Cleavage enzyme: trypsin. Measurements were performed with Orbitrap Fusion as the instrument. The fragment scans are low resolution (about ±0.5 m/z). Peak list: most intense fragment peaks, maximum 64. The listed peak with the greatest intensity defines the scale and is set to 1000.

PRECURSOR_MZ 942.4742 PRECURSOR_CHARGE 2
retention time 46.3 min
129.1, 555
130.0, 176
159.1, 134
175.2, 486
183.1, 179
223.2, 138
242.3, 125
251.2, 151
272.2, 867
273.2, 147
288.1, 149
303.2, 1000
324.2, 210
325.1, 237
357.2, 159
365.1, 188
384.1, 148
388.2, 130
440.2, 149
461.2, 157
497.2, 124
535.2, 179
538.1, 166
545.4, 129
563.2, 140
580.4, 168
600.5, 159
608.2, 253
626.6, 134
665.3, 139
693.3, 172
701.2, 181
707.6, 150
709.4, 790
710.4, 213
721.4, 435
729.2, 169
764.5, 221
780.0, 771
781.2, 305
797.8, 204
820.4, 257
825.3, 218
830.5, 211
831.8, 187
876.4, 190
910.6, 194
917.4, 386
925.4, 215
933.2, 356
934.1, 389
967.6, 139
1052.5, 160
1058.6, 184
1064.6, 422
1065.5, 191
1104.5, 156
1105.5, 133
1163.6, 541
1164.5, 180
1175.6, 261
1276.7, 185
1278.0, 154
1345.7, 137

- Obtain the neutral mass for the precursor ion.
  A neutral mass of 1882.934 Da follows from (m/z − 1.00728) × 2.

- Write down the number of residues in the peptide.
  The peptide is 16 residues long.

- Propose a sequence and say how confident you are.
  {"WGLNHLVFHAPGHDQR": "99%"}

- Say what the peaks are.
  y2 (303.2); y6 (709.4); y10 (1163.6); y1 (175.2); b6 (721.4); y9 (1064.6); y8 (917.4); precursor-H2O 2+ (933.2); b10 (1175.6); b7 (820.4); b5 (608.2); y13 2+ (764.5); y6 13C (710.4); y9 13C (1065.5); y11 (1276.7); y10 13C (1164.5); a5 (580.4); b3 (357.2); b9 (1104.5); y12 2+ (707.6); b8 (967.6); b9 13C (1105.5)